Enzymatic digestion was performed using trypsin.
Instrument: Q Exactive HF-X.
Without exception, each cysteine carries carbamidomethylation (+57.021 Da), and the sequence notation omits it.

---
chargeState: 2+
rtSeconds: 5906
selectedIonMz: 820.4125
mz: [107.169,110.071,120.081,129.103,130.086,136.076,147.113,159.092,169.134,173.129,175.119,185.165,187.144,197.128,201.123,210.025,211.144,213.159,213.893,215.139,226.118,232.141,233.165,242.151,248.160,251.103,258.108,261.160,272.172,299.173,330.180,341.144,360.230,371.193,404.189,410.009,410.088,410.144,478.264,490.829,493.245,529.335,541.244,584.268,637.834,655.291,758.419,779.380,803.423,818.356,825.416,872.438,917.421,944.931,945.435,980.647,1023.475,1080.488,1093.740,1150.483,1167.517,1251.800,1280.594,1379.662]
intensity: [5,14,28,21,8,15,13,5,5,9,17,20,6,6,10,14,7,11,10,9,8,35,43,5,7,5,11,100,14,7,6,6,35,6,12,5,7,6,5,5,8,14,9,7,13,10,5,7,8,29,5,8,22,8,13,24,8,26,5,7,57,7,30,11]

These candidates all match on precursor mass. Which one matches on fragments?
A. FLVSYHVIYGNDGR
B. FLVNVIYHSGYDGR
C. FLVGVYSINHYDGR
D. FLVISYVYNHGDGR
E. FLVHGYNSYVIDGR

Answer: D

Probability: 99%
Peak labels:
  175.119 y1
  232.141 y2
  404.189 y4
  541.244 y5
  655.291 y6
  818.356 y7
  917.421 y8
  1080.488 y9
  1167.517 y10
  584.268 y10^2
  1280.594 y11
  1379.662 y12
  261.160 b2
  360.230 b3
  1150.483 y10-NH3
  233.165 a2
  173.129 int. IS-CO
  185.165 int. LV-CO
  201.123 int. IS
  213.159 int. LV
  251.103 int. SY
  110.071 H immonium
  120.081 F immonium
  136.076 Y immonium